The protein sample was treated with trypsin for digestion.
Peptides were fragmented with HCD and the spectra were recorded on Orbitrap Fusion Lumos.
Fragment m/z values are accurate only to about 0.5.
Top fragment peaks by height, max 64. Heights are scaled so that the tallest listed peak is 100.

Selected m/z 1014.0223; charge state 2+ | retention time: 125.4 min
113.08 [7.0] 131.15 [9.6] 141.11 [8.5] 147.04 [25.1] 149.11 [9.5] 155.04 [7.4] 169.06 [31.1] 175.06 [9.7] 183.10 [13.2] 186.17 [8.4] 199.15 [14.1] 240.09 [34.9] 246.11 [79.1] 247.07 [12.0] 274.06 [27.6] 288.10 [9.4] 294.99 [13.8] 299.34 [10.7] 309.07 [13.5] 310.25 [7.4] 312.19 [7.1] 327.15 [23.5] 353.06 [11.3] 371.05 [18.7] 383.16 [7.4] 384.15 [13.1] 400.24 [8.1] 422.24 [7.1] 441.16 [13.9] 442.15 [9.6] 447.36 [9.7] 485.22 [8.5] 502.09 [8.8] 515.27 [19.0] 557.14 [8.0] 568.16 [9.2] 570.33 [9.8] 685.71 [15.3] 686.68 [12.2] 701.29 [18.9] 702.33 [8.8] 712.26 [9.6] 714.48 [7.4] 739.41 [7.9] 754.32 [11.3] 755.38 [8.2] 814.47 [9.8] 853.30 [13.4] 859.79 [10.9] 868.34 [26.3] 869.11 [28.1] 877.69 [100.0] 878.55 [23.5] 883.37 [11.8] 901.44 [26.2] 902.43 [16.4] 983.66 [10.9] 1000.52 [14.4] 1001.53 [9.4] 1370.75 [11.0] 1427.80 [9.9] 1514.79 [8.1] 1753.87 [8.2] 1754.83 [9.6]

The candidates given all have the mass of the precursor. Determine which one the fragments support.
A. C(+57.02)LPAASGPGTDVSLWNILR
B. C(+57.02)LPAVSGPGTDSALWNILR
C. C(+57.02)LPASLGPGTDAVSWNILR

A, which is C(+57.02)LPAASGPGTDVSLWNILR.

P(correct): 0.99
Identified fragments: {"y1": 175.06, "a2": 246.11, "b2": 274.06, "y2": 288.10, "b3-18": 353.06, "b3": 371.05, "y3-18": 383.16, "y3-17": 384.15, "b4": 442.15, "a5": 485.22, "y4": 515.27, "y12^2+": 685.71, "y5": 701.29, "y5 13C": 702.33, "y13^2+": 714.48, "b8": 754.32, "y6": 814.47, "y17-18^2+": 868.34, "y17^2+": 877.69, "y7-18": 883.37, "y7": 901.44, "y7 13C": 902.43, "y8": 1000.52, "y8 13C": 1001.53, "y12": 1370.75, "y13": 1427.80, "y14": 1514.79, "y17": 1753.87, "y17 13C": 1754.83}